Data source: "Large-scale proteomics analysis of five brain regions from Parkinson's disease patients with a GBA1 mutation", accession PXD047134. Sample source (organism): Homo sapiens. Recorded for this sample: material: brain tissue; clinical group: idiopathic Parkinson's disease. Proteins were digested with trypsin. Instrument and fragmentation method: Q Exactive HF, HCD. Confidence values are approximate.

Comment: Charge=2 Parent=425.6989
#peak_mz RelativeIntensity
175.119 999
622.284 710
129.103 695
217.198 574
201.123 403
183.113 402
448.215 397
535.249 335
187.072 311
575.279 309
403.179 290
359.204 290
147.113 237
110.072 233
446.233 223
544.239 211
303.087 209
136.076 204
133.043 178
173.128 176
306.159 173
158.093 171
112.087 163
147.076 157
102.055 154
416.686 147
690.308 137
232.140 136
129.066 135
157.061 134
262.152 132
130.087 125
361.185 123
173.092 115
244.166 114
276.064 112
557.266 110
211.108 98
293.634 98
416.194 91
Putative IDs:
  EVSSSEGR (confidence 99%)
Elemental formula: C32H55N11O16; Theoretical neutral mass: 849.3828 Da; Mass error: +0.5 ppm; Intensity explained: 40%; Bond coverage: 6 of 7; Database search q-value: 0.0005; Protein match: Ras-related protein Rap-2a (RAP2A, P10114); Protein positions: 125-132; Organism: Homo sapiens; Observed mass: 849.383 Da
Fragment matches:
ion	m/z
a1	102.055
imm R-NH3	112.087
y1-NH3	158.093
y1	175.119
a2	201.123
b2-H2O	211.108
y2	232.140
y3	361.185
b4	403.179
y4	448.215
y5	535.249
y6	622.284
Likely interfering peptide: C[+57.0215]DESPSR, 2+, precursor 425.67. Ions: y2 262.152, b2 276.064, y3 359.204, y4 446.233, y5 575.279, y6 690.308